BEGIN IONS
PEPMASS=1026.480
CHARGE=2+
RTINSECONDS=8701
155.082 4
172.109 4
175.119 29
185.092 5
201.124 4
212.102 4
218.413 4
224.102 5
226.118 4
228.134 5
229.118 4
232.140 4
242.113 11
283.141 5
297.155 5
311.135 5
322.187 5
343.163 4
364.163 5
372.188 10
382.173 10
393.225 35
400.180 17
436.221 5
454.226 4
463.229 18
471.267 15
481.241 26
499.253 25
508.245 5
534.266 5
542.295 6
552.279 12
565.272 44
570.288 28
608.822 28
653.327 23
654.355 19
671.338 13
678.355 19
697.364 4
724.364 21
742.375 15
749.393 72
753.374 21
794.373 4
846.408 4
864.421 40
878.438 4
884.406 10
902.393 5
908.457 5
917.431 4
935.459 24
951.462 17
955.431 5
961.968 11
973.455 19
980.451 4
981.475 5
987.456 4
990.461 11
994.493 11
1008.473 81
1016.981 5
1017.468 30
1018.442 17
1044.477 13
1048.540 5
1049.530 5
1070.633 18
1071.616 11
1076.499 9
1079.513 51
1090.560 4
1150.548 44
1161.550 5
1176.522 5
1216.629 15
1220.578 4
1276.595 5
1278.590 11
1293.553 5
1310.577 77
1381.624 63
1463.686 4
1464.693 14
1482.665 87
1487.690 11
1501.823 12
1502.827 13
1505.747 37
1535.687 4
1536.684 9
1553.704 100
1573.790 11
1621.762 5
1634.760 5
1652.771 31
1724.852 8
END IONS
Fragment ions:
y1: 175.119
y2: 322.187
y3: 393.225
y4: 508.245
y5: 565.272
y6: 678.355
y7: 749.393
y8: 864.421
y9: 951.462
y10: 1008.473
y11: 1079.513
y12: 1150.548
y13: 1310.577
y14: 1381.624
y15: 1482.665
y16: 1553.704
y17: 1652.771
b2: 155.082
b3: 242.113
b5: 400.180
b6: 499.253
b7: 570.288
b8: 671.338
b9: 742.375
b12: 1044.477
b17: 1487.690
y8-H2O: 846.408
y10-H2O: 990.461
y13-NH3: 1293.553
y16-H2O: 1535.687
y16-NH3: 1536.684
y17-H2O: 1634.760
b3-H2O: 224.102
b4-H2O: 311.135
b5-H2O: 382.173
b6-H2O: 481.241
b7-H2O: 552.279
b8-H2O: 653.327
b9-H2O: 724.364
b11-H2O: 955.431
a5: 372.188
a7: 542.295
precursor-H2O(2+): 1017.468
int PS: 185.092
int PSSA: 343.163
Candidate sequences:
- GPSSAVATAC[Carbamidomethyl]AAGSN[Deamidated]AIGDAFR	99%
Modified residues: carbamidomethylation on C10 and deamidation on N15; Molecular formula: C84H134N26O32S; Intensity explained: 69%; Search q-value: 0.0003

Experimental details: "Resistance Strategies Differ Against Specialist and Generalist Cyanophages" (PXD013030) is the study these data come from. Conditions of this sample: organism: Synechococcus; treatment: cyanophage infection. Proteins were proteolysed with trypsin. The peptide ions were fragmented by HCD; the mass spectrometer was Q Exactive.